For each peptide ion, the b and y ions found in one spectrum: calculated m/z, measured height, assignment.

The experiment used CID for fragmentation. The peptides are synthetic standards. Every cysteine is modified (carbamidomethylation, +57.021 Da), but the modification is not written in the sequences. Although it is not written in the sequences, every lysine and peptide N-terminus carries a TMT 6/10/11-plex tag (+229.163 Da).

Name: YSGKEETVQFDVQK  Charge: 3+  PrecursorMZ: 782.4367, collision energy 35
359.718  1 [y4 2+]
376.276  19 [y1]
393.234  7 [b1]
447.776  4 [b4 2+]
480.266  4 [b2]
504.334  27 [y2]
512.297  18 [b5 2+]
537.287  2 [b3]
576.819  38 [b6 2+]
597.340  1 [y8 2+]
603.403  79 [y3]
627.343  27 [b7 2+]
676.877  33 [b8 2+]
718.430  40 [y4]
740.906  76 [b9 2+]
814.440  30 [b10 2+]
865.498  43 [y5]
871.954  100 [b11 2+]
894.545  1 [b4]
905.012  2 [y11 2+]
921.488  18 [b12 2+]
933.522  9 [y12 2+]
977.038  33 [y13 2+]
985.517  27 [b13 2+]
993.557  25 [y6]
1023.588  3 [b5]
1092.625  9 [y7]
1152.630  3 [b6]
1193.673  12 [y8]
1253.678  3 [b7]
1322.715  4 [y9]
1352.746  5 [b8]
1451.758  1 [y10]
1480.805  3 [b9]
1742.900  1 [b11]

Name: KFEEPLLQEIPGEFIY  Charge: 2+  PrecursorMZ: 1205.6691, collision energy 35
587.428  4 [b1]
722.434  13 [b8 2+]
725.350  49 [y6]
734.497  2 [b2]
786.956  42 [b9 2+]
838.435  8 [y7]
843.498  73 [b10 2+]
863.539  8 [b3]
892.024  3 [b11 2+]
920.535  2 [b12 2+]
967.477  3 [y8]
985.056  21 [b13 2+]
992.582  16 [b4]
1058.590  34 [b14 2+]
1089.635  2 [b5]
1095.536  3 [y9]
1115.132  39 [b15 2+]
1315.803  15 [b7]
1418.757  2 [y12]
1443.861  12 [b8]
1547.799  1 [y13]
1572.904  22 [b9]
1685.988  100 [b10]

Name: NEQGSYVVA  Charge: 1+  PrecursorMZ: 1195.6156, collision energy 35
473.256  6 [b2]
601.314  9 [b3]
658.336  6 [b4]
745.368  16 [b5]
908.431  50 [b6]
1007.500  100 [b7]
1106.568  99 [b8]

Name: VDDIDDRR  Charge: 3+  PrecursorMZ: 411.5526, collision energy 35
166.114  34 [y2 2+]
175.119  11 [y1]
223.627  80 [y3 2+]
281.141  3 [y4 2+]
329.239  3 [b1]
331.220  3 [y2]
337.683  100 [y5 2+]
395.196  28 [y6 2+]
444.266  16 [b2]
446.247  2 [y3]
529.769  7 [b7 2+]
559.292  61 [b3]
561.274  3 [y4]
672.377  1 [b4]
787.404  24 [b5]
902.430  9 [b6]

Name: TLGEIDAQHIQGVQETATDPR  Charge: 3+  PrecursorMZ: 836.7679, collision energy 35
272.172  30 [y2]
559.283  1 [y5]
597.819  13 [b9 2+]
630.366  4 [b4]
654.361  14 [b10 2+]
657.836  2 [y12 2+]
660.331  2 [y6]
718.391  15 [b11 2+]
726.365  3 [y13 2+]
743.450  2 [b5]
746.901  5 [b12 2+]
789.374  2 [y7]
790.395  2 [y14 2+]
796.436  10 [b13 2+]
825.913  4 [y15 2+]
858.477  11 [b6]
860.465  11 [b14 2+]
917.432  5 [y8]
924.986  5 [b15 2+]
929.514  2 [b7]
939.969  2 [y17 2+]
975.510  6 [b16 2+]
1004.490  1 [y18 2+]
1011.029  5 [b17 2+]
1016.501  1 [y9]
1033.001  3 [y19 2+]
1057.573  10 [b8]
1061.552  5 [b18 2+]
1073.522  7 [y10]
1089.543  1 [y20 2+]
1119.066  100 [b19 2+]
1167.592  2 [b20 2+]
1194.632  2 [b9]
1201.581  8 [y11]
1307.716  4 [b10]
1314.665  4 [y12]
1435.774  2 [b11]
1591.864  2 [b13]

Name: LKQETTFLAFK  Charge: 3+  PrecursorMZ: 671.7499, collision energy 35
343.254  2 [b1]
350.760  4 [b2 2+]
376.276  17 [y1]
414.789  6 [b3 2+]
479.310  31 [b4 2+]
523.344  49 [y2]
529.834  23 [b5 2+]
580.358  50 [b6 2+]
593.339  3 [y8 2+]
594.381  67 [y3]
653.892  75 [b7 2+]
657.369  15 [y9 2+]
700.512  2 [b2]
707.465  34 [y4]
710.434  100 [b8 2+]
745.953  61 [b9 2+]
819.487  9 [b10 2+]
828.571  3 [b3]
835.998  8 [y10 2+]
854.534  17 [y5]
955.581  10 [y6]
957.613  2 [b4]
1056.629  11 [y7]
1058.661  2 [b5]
1159.709  2 [b6]
1185.672  2 [y8]
1306.777  2 [b7]
1313.730  2 [y9]
1419.861  1 [b8]
1490.898  2 [b9]

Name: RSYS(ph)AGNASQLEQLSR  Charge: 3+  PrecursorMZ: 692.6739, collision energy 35
237.155  4 [b2 2+]
262.151  5 [y2]
316.672  2 [y5 2+]
318.687  6 [b3 2+]
373.214  4 [y6 2+]
375.235  9 [y3]
386.271  7 [b1]
402.186  5 [b4 2+]
437.243  5 [y7 2+]
466.215  13 [b6 2+]
473.303  22 [b2]
480.759  6 [y8 2+]
503.294  22 [y4]
516.278  5 [y9 2+]
523.237  42 [b7 2+]
558.755  48 [b8 2+]
573.299  11 [y10 2+]
601.810  10 [y11 2+]
602.271  12 [b9 2+]
632.336  38 [y5]
636.367  17 [b3]
637.328  15 [y12 2+]
666.301  100 [b10 2+]
720.828  13 [y13 2+]
722.843  7 [b11 2+]
745.420  34 [y6]
787.364  20 [b12 2+]
802.359  22 [y14 2+]
803.365  6 [b4]
845.875  6 [y15 2+]
851.393  13 [b13 2+]
873.479  22 [y7]
874.402  16 [b5]
907.935  11 [b14 2+]
931.424  3 [b6]
951.451  18 [b15 2+]
960.511  63 [y8]
1031.548  16 [y9]
1045.467  2 [b7]
1116.504  2 [b8]
1145.591  7 [y10]
1202.612  8 [y11]
1203.536  5 [b9]
1273.650  8 [y12]

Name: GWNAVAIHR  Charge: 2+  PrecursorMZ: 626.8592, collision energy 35
175.119  1 [y1]
248.653  1 [y4 2+]
287.192  16 [b1]
298.187  1 [y5 2+]
312.178  11 [y2]
390.727  2 [y7 2+]
425.262  9 [y3]
473.271  18 [b2]
496.299  20 [y4]
539.803  28 [b8 2+]
587.314  26 [b3]
595.367  86 [y5]
658.351  31 [b4]
666.405  16 [y6]
757.419  41 [b5]
780.448  34 [y7]
828.457  76 [b6]
941.541  100 [b7]
966.527  15 [y8]
1078.599  53 [b8]